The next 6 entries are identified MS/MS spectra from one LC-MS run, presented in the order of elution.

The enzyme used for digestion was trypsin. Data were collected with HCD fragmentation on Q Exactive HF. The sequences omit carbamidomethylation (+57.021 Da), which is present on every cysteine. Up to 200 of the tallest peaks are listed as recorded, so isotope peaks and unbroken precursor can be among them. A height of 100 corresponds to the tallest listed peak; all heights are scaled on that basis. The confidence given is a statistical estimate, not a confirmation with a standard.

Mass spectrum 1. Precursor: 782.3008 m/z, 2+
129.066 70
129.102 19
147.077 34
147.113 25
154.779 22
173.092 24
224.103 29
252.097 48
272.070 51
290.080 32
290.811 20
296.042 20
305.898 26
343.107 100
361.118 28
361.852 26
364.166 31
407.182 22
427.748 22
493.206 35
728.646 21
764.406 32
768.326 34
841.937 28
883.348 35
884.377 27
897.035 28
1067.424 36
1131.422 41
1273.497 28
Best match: ECAATM[+15.9949]DFQEGCK picked at isotope +1
Probability correct: 99%
Modifications: oxidation on M6 | Bond coverage: 8 of 12 | Precursor neutral mass: 1562.587 Da (M+1 peak)
Fragment annotation: 343.107 [b3-H2O+] | 272.070 [b2-H2O+] | 1131.422 [y9+] | 493.206 [y4+] | 883.348 [y7+] | 768.326 [y6+] | 290.080 [b2+] | 364.166 [y3+] | 361.118 [b3+] | 1273.497 [y11+] | 147.113 [y1+] | 173.092 [int(AT)] | 129.102 [y1-H2O+]

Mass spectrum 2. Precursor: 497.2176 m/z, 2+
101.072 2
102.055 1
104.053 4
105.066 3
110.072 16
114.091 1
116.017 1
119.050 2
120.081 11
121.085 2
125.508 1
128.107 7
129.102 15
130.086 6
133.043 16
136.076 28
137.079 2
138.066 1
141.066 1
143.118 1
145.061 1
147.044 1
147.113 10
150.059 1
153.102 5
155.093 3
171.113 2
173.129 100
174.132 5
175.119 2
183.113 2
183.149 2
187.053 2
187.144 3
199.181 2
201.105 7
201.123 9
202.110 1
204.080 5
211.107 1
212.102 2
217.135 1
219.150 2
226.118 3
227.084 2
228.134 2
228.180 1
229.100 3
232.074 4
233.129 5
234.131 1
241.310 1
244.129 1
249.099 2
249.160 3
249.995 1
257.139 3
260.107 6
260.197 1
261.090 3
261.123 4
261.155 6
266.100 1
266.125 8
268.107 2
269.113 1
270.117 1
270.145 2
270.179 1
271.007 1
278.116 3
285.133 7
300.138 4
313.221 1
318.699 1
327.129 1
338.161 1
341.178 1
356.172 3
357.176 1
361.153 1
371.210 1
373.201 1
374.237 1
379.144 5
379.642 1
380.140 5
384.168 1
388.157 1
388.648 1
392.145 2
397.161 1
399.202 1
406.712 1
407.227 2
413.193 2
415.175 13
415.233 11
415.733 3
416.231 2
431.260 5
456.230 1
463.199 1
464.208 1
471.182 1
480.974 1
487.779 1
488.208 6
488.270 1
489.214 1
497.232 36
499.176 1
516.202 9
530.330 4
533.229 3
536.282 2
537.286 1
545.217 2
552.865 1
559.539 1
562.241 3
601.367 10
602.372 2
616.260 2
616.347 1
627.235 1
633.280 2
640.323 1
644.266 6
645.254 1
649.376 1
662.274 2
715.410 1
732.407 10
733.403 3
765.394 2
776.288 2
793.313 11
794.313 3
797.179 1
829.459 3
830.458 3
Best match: SICAFHQM
Probability correct: 85%
Modifications: only the fixed ones | Error: -0.2 ppm | Bond coverage: 6 of 7 | Precursor neutral mass: 992.421 Da | Cleavage: one end was not made by the enzyme
Fragment annotation: 173.129 [a2+] | 110.072 [imm(H)] | 133.043 [imm(C(cam))] | 415.175 [y3+] | 120.081 [imm(F)] | 793.313 [y6+] | 201.123 [b2+] | 516.202 [int(CAFH)] | 488.208 [precursor-H2O++] | 260.107 [y2-H2O+] | 174.132 [a2+ 13C] | 379.144 [int(CAF)] | 104.053 [imm(M)] | 794.313 [y6+ 13C] | 356.172 [int(AFH)] | 278.116 [y2+] | 562.241 [y4+] | 261.090 [y2-NH3+] | 633.280 [y5+] | 545.217 [y4-NH3+] | 413.193 [int(FHQ)] | 776.288 [y6-NH3+] | 183.113 [b2-H2O+] | 121.085 [imm(F) 13C] | 616.260 [y5-NH3+] | 101.072 [imm(Q)] | 150.059 [y1+] | 361.153 [b3+] | 397.161 [y6++] | 357.176 [int(AFH) 13C] | 388.648 [y6-NH3++]

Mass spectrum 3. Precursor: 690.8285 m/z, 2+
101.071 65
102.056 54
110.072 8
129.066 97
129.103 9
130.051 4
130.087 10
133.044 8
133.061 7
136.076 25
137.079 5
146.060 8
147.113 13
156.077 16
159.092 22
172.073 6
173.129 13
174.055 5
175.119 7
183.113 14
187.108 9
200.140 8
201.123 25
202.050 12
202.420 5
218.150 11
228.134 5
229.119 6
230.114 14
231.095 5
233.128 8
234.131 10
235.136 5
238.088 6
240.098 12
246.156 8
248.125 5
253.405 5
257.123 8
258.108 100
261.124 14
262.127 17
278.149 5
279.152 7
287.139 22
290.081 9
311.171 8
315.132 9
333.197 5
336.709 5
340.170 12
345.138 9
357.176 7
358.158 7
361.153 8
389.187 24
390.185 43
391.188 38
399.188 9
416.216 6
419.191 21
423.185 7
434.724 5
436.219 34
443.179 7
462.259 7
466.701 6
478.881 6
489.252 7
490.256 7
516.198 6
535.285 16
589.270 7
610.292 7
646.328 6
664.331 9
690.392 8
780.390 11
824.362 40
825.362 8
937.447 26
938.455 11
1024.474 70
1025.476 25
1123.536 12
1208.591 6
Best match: GAEVSLCEVW[+31.9898]AK
Probability correct: 90%
Modifications: dioxidation on W10 | Error: +2.4 ppm | Bond coverage: 10 of 11 | Precursor neutral mass: 1379.642 Da
Fragment annotation: 258.108 [b3+] | 129.066 [b2+] | 1024.474 [y8+] | 101.071 [a2+] | 102.056 [imm(E)] | 824.362 [y6+] | 436.219 [y3+] | 937.447 [y7+] | 1025.476 [y8+ 13C] | 201.123 [y2-NH3+] | 159.092 [imm(W)] | 419.191 [y3-NH3+] | 535.285 [y4+] | 230.114 [a3+] | 147.113 [y1+] | 240.098 [b3-H2O+] | 1123.536 [y9+] | 218.150 [y2+] | 938.455 [y7+ 13C] | 130.087 [y1-NH3+] | 290.081 [int(CE)] | 187.108 [int(VS)] | 664.331 [y5+] | 129.103 [y1-H2O+] | 361.153 [int(SLC)] | 825.362 [y6+ 13C] | 133.044 [imm(C(cam))] | 200.140 [y2-H2O+] | 357.176 [b4+] | 229.119 [int(EV)] | 646.328 [y5-H2O+]

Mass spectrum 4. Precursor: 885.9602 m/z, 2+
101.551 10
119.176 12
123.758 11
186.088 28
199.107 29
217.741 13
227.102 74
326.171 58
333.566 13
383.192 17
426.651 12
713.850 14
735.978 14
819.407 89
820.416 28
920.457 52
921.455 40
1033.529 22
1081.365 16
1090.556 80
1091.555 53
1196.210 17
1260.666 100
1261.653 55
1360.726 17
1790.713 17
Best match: GQPEVGLGITPGFGGTQR
Probability correct: 90%
Modifications: none | Error: -0.1 ppm | Bond coverage: 6 of 17 | Precursor neutral mass: 1769.906 Da | Cleavage: one end was not made by the enzyme
Fragment annotation: 1260.666 [y13+] | 819.407 [y8+] | 1090.556 [y11+] | 227.102 [int(PE)] | 326.171 [int(PEV)] | 1091.555 [y11+ 13C] | 920.457 [y9+] | 921.455 [y9+ 13C] | 199.107 [int(TP)] | 186.088 [b2+] | 820.416 [y8+ 13C] | 1033.529 [y10+] | 383.192 [int(PEVG)]

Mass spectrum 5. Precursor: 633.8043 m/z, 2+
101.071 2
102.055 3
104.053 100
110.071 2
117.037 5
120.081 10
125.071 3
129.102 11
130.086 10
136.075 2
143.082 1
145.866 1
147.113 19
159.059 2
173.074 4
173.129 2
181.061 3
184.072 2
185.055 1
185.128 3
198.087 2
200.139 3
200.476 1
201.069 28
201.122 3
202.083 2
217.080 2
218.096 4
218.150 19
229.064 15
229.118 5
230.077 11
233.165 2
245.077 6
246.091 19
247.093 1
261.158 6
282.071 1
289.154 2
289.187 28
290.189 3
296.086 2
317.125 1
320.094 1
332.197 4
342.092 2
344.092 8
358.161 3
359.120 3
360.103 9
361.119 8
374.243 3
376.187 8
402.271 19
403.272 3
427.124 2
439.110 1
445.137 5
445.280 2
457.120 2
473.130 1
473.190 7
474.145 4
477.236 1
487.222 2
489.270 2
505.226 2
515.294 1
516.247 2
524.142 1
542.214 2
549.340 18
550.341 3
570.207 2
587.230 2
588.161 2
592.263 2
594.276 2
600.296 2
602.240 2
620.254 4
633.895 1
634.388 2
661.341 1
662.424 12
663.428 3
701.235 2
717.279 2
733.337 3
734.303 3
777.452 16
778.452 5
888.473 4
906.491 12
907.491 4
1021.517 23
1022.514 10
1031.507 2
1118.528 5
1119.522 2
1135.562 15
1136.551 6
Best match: MNDEDLFLAAK
Probability correct: 99%
Modifications: none | Error: -1.7 ppm | Bond coverage: 10 of 10 | Precursor neutral mass: 1265.594 Da | Cleavage: one end was not made by the enzyme
Fragment annotation: 104.053 [imm(M)] | 289.187 [y3+] | 1021.517 [y9+] | 402.271 [y4+] | 218.150 [y2+] | 246.091 [b2+] | 147.113 [y1+] | 549.340 [y5+] | 777.452 [y7+] | 1135.562 [y10+] | 229.064 [b2-NH3+] | 906.491 [y8+] | 662.424 [y6+] | 230.077 [int(ND)] | 129.102 [y1-H2O+] | 130.086 [y1-NH3+] | 1022.514 [y9+ 13C] | 120.081 [imm(F)] | 360.103 [int(DED)] | 376.187 [int(DLF)] | 361.119 [b3+] | 344.092 [b3-NH3+] | 473.190 [int(DEDL)] | 261.158 [int(LF)] | 245.077 [int(DE)] | 778.452 [y7+ 13C] | 1118.528 [y10-NH3+] | 229.118 [int(DL)] | 474.145 [int(NDED)] | 907.491 [y8+ 13C] | 218.096 [a2+] | 332.197 [int(FLA)] | 200.139 [y2-H2O+] | 550.341 [y5+ 13C] | 358.161 [int(EDL)] | 201.122 [y2-NH3+] | 185.128 [int(LA)] | 102.055 [imm(E)] | 403.272 [y4+ 13C] | 290.189 [y3+ 13C] | 359.120 [int(NDE)] | 663.428 [y6+ 13C] | 374.243 [int(LFL)] | 489.270 [int(DLFL)] | 445.280 [int(LFLA)] | 505.226 [int(EDLF)] | 588.161 [b5-NH3+] | 233.165 [int(LF-CO)] | 202.083 [int(ND-CO)] | 342.092 [int(DED-H2O)] | 1119.522 [y10-NH3+ 13C] | 217.080 [int(DE-CO)] | 247.093 [b2+ 13C] | 473.130 [b4-NH3+] | 143.082 [int(AA)]

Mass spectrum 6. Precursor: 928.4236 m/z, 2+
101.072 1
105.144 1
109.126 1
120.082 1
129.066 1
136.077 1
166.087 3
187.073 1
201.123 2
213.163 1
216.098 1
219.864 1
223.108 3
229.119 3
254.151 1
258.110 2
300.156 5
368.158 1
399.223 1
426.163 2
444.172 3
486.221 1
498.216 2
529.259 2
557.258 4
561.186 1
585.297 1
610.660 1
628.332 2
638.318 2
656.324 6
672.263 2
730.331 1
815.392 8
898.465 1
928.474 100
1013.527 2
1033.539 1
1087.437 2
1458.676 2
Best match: AGEADLVIAGGTESM[+15.9949]SGAGF
Probability correct: 90%
Modifications: oxidation on M15 | Error: +1.1 ppm | Bond coverage: 9 of 19 | Precursor neutral mass: 1854.833 Da | Cleavage: one end was not made by the enzyme
Fragment annotation: 656.324 [b7+] | 300.156 [int(ADL)] | 557.258 [b6+] | 223.108 [y2+] | 166.087 [y1+] | 229.119 [int(DL)] | 444.172 [b5+] | 258.110 [b3+] | 628.332 [a7+] | 201.123 [int(DL-CO)] | 426.163 [b5-H2O+] | 1087.437 [y12+] | 672.263 [y7+] | 638.318 [b7-H2O+] | 529.259 [a6+] | 187.073 [int(GE)] | 129.066 [b2+] | 120.082 [imm(F)] | 216.098 [int(GGT)] | 399.223 [int(ADLV)] | 101.072 [a2+]